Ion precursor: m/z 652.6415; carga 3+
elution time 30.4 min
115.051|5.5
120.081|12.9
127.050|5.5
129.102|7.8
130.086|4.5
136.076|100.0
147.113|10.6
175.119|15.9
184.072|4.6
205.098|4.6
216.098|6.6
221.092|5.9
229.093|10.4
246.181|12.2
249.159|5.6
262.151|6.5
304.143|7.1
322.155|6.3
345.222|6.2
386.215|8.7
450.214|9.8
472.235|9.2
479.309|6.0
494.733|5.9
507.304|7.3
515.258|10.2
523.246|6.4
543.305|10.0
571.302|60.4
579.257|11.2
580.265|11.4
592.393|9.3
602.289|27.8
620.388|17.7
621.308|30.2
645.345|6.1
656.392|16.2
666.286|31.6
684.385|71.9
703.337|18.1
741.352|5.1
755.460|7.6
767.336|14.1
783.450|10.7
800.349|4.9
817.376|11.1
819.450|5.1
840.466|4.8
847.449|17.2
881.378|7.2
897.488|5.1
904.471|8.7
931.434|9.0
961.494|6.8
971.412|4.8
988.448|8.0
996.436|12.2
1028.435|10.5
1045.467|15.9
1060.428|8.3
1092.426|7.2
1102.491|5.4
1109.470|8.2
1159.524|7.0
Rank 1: M(ox)RPAVLYGGNNTSEQM(ox)R
Conf.: 99%
Also possible: nothing close
Formula: C79H130N26O28S2 | Error: +1.9 ppm | Cleavages seen: 14 of 16 | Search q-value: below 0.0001 | Residues the ladder does not order: M1-R2, P3-A4
Fragment assignments:
115.051|5.5 "int. GG"
120.081|12.9 "n/a"
127.050|5.5 "n/a"
129.102|7.8 "n/a"
130.086|4.5 "n/a"
136.076|100.0 "imm Y"
147.113|10.6 "n/a"
175.119|15.9 "y1"
184.072|4.6 "n/a"
205.098|4.6 "n/a"
216.098|6.6 "int. NT"
221.092|5.9 "int. YG"
229.093|10.4 "int. NN"
246.181|12.2 "n/a"
249.159|5.6 "n/a"
262.151|6.5 "n/a"
304.143|7.1 "b2"
322.155|6.3 "y2"
345.222|6.2 "n/a"
386.215|8.7 "y3-CH4SO"
450.214|9.8 "y3"
472.235|9.2 "b4"
479.309|6.0 "n/a"
494.733|5.9 "n/a"
507.304|7.3 "b5-CH4SO"
515.258|10.2 "y4-CH4SO"
523.246|6.4 "n/a"
543.305|10.0 "a5"
571.302|60.4 "b5"
579.257|11.2 "y4"
580.265|11.4 "n/a"
592.393|9.3 "n/a"
602.289|27.8 "y5-CH4SO"
620.388|17.7 "b6-CH4SO"
621.308|30.2 "n/a"
645.345|6.1 "n/a"
656.392|16.2 "a6"
666.286|31.6 "y5"
684.385|71.9 "b6"
703.337|18.1 "y6-CH4SO"
741.352|5.1 "n/a"
755.460|7.6 "n/a"
767.336|14.1 "y6"
783.450|10.7 "b7-CH4SO"
800.349|4.9 "n/a"
817.376|11.1 "y7-CH4SO"
819.450|5.1 "a7"
840.466|4.8 "n/a"
847.449|17.2 "b7"
881.378|7.2 "y7"
897.488|5.1 "n/a"
904.471|8.7 "b8"
931.434|9.0 "n/a"
961.494|6.8 "b9"
971.412|4.8 "n/a"
988.448|8.0 "y9-CH4SO"
996.436|12.2 "n/a"
1028.435|10.5 "n/a"
1045.467|15.9 "y10-CH4SO"
1060.428|8.3 "n/a"
1092.426|7.2 "n/a"
1102.491|5.4 "n/a"
1109.470|8.2 "y10"
1159.524|7.0 "n/a"

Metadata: organism=Drosophila melanogaster. Digestion protease: trypsin. How were the spectra acquired? On Q Exactive, using HCD.